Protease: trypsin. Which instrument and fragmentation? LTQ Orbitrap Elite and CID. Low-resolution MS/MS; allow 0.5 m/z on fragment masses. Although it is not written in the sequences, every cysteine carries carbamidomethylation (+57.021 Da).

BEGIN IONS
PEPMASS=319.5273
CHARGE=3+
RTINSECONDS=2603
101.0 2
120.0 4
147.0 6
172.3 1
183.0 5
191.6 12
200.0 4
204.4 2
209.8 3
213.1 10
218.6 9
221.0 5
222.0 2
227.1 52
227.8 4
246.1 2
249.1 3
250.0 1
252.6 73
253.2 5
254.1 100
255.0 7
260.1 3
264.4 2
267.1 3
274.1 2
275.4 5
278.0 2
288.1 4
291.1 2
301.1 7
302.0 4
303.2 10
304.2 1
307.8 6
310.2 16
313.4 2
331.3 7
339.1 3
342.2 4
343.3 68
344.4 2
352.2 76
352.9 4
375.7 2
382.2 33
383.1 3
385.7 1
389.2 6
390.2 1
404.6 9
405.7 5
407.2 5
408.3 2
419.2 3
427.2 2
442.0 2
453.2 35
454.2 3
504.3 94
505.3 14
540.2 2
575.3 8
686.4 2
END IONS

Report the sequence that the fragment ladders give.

Neutral precursor mass: 955.560 Da, from m/z 319.5273 at charge 3+.

y-ion ladder, read starting at the C-terminus, from H2O plus a proton (19.018):
y1 147.0: +128.0 = K/Q
y2 260.1: +113.1 = L/I
y3 407.2: +147.1 = F
y4 504.3: +97.1 = P
y5 575.3: +71.0 = A
Spacing between the final y ion and MH+: 381.3 = an unresolved gap

The b-ion series, read from the N-terminus, with a start of 1.007 (one proton):
b2 254.1: +253.1 = maybe P + R; order not shown
b3 382.2: +128.1 = K/Q
b4 453.2: +71.0 = A

Putting the steps together: <gap 253.1>(K/Q)APFL(K/Q). This is not a full sequence. Leu and Ile weigh the same, so both are written L.

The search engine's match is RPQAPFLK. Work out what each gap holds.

253.1: RP, 253.154 by calculation
The peptide's calculated mass is 955.560 Da.

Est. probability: 0.99
Interpreted peaks: y1 +K (147.0), y2 +L (260.1), y3 +F (407.2), y4 +P (504.3), y4^2+ (252.6), y5 +A (575.3), y5^2+ (288.1), y6^2+ +Q (352.2), b2 +RP (254.1), b3 +Q (382.2), b3^2+ (191.6), b4 +A (453.2), b4^2+ (227.1), y3-18 (389.2), b4-17^2+ or b4-18^2+ (218.6), immonium F (120.0), b3 M+1 (383.1), y3-18 M+1 (390.2), y3 M+1 (408.3), b4 M+1 (454.2), y4 M+1 (505.3)